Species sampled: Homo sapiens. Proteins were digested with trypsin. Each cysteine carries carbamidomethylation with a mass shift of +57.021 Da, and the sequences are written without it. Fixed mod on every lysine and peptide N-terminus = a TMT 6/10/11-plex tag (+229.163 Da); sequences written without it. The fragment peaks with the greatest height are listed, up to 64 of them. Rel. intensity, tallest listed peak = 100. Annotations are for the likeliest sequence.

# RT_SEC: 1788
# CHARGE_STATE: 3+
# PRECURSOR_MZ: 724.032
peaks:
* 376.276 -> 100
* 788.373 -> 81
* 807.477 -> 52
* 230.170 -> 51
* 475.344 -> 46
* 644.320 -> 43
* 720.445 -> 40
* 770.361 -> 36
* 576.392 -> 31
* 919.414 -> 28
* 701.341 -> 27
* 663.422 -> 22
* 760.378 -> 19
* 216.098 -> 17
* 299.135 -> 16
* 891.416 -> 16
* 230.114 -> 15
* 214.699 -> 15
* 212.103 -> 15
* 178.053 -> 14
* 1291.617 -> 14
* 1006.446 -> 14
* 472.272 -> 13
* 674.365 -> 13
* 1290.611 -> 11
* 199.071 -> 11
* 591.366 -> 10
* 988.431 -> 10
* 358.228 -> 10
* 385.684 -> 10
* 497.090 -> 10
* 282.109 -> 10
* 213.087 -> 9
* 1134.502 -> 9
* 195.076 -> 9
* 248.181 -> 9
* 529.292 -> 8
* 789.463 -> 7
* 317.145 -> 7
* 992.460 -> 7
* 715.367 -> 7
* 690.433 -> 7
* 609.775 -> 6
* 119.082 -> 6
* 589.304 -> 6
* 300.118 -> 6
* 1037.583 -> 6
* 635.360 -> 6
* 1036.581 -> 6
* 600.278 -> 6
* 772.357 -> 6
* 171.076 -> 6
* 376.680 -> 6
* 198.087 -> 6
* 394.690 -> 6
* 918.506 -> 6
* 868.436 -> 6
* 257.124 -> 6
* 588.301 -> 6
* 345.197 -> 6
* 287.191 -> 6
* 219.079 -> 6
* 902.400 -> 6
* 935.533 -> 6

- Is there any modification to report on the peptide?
  Negative.

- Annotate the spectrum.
  376.276 (y1+); 475.344 (y2+); 576.392 (y3+); 663.422 (y4+); 720.445 (y5+); 807.477 (y6+); 935.533 (y7+); 1036.581 (y8+); 287.191 (b1+); 358.228 (b2+); 472.272 (b3+); 529.292 (b4+); 644.320 (b5+); 701.341 (b6+); 788.373 (b7+); 919.414 (b8+); 1006.446 (b9+); 1134.502 (b10+); 789.463 (y6-H2O+); 918.506 (y7-NH3+); 770.361 (b7-H2O+); 988.431 (b9-H2O+); 760.378 (a7+); 891.416 (a8+); 198.087 (int. SQ-H2O); 212.103 (int. QT-H2O); 216.098 (int. SQ); 219.079 (int. SM); 230.114 (int. QT); 299.135 (int. SQT-H2O); 317.145 (int. SQT); 230.170 (cleaved tag); 1037.583 (y8+ 13C)

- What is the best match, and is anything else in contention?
  GANGDGSMSQTQSGSTVK
Confidence: 99%
Alternatives: none